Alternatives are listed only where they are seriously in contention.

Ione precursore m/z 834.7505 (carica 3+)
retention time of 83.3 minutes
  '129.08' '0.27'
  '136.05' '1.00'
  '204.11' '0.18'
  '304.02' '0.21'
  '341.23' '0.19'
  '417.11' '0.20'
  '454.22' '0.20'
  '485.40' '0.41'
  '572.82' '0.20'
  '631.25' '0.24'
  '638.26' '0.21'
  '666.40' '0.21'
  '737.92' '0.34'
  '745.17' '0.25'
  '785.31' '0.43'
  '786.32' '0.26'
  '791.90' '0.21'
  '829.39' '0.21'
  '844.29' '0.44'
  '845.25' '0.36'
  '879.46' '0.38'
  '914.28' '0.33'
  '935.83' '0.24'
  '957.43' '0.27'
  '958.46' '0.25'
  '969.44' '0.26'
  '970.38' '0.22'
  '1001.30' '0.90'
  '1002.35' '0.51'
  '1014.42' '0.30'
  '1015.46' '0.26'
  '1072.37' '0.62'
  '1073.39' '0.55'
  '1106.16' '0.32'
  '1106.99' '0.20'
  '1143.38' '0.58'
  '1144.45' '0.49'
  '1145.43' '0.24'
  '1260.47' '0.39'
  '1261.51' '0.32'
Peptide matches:
  AGYPDKIVIGMDVAASEFYRDGK: confident
Mods: none
Calculated monoisotopic mass: 2501.2261 Da
Share of listed intensity explained: 70%
Bonds covered: 14 of 22
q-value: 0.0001
Interpreted peaks: 129.08 b2 or y1-H2O | 136.05 Y immonium | 204.11 y2 | 631.25 b12²⁺ | 638.26 y5 | 737.92 y20³⁺ | 745.17 b7 or y13²⁺ | 785.31 y6 | 786.32 y6 M+1 | 791.90 y21³⁺ | 844.29 b8 | 879.46 y16²⁺ | 914.28 y7 | 935.83 y17²⁺ | 957.43 b9 | 1001.30 y8 | 1002.35 y8 M+1 | 1014.42 b10 or b19²⁺ | 1072.37 y9 | 1106.16 y20²⁺ | 1143.38 y10 | 1144.45 y10 M+1 | 1260.47 b12 | 1261.51 b12 M+1

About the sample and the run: Sampled organism(s): Xenopus laevis. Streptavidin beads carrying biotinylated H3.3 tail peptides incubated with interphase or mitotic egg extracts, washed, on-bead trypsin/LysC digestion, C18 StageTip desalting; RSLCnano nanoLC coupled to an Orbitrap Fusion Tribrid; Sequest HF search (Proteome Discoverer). Conditions of this sample: material: egg extract; extract: biotinylated H3.3 N-terminal tail peptide pull-down, streptavidin beads. Digestion enzyme: trypsin. Fragmentation = HCD. Fragment m/z values are accurate only to about 0.5.